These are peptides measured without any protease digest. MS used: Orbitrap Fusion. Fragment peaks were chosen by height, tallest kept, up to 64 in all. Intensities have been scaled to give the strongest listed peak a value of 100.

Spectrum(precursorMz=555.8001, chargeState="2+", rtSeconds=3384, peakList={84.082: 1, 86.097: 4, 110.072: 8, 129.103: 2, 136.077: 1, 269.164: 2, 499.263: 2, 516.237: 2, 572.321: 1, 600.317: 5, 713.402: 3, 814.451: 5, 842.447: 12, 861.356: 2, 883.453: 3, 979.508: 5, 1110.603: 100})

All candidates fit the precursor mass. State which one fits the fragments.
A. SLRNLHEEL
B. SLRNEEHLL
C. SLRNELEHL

Which one? C, SLRNELEHL.

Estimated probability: 95%
Fragment matches: 86.097 [immonium L/I]; 110.072 [immonium H]; 269.164 [y2]; 572.321 [a5]; 600.317 [b5]; 713.402 [b6]; 814.451 [a7]; 842.447 [b7]; 979.508 [b8]; 1110.603 [precursor]